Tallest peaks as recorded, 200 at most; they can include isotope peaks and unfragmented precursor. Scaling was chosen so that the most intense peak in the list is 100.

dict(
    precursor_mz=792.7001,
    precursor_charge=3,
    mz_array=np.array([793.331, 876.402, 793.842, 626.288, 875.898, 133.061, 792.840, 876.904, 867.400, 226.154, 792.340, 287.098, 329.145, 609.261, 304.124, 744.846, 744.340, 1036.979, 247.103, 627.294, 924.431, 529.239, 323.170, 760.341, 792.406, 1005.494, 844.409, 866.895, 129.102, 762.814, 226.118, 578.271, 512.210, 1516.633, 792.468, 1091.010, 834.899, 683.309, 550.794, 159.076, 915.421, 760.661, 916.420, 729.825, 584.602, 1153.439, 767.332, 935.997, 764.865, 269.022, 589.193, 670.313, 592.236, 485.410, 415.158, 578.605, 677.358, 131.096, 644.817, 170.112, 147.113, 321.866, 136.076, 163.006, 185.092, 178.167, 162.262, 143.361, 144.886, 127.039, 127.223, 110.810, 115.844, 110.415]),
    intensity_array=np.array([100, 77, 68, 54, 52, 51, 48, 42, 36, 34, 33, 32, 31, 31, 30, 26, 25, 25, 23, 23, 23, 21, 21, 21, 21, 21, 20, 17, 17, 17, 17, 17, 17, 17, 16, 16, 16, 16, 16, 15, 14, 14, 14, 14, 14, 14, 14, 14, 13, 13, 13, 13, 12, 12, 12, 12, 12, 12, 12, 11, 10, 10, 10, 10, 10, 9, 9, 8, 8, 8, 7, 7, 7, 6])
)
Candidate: no confident match
Neutral mass: 2375.078 Da

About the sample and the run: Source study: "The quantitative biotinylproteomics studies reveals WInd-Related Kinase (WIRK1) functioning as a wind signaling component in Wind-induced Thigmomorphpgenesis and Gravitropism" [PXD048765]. The specimen is from Arabidopsis thaliana. Sample conditions: material: aerial parts; treatment: wind 4 m/s for 5 min; genotype: MKK1-TurboID transgenic. Spectrometer: Orbitrap Fusion Lumos.